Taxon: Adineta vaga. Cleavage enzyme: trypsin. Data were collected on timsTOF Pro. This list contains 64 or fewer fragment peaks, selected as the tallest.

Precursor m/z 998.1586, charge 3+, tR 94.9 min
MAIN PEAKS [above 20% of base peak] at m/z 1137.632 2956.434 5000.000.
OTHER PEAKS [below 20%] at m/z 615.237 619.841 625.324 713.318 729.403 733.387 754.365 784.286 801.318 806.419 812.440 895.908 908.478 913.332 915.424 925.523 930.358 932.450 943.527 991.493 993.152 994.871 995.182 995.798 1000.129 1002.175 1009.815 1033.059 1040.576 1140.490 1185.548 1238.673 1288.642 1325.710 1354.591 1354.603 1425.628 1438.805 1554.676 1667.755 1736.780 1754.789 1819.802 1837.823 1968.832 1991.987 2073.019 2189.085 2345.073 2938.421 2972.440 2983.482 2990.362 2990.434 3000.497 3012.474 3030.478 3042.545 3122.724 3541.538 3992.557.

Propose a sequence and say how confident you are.
AGNENEWEPIDVAELSTPPPLPEVFNK (confidence 0.99)

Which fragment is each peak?
615.237 is b6+, 619.841 is y11++, 733.387 is y6+, 784.286 is b7-NH3+, 801.318 is b7+, 913.332 is b8-NH3+, 925.523 is y8-H2O+, 930.358 is b8+, 943.527 is y8+, 1040.576 is y9+, 1137.632 is y10+, 1140.490 is b10+, 1238.673 is y11+, 1325.710 is y12+, 1354.591 is b12+, 1425.628 is b13+, 1438.805 is y13+, 1554.676 is b14+, 1667.755 is b15+, 1736.780 is b16-H2O+, 1754.789 is b16+, 1837.823 is b17-H2O+

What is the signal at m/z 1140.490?
The peak at m/z 1140.490 comes from b10+, that is, the first 10 residues (AGNENEWEPI), charge 1+.

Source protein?
Ubiquitin-like domain-containing protein (BJG266_LOCUS2760, A0A813P2M6, Adineta steineri), residues 85 to 111.

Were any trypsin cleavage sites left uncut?
Zero.

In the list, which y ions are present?
y6, y8, y9, y10, y11, y12 and y13.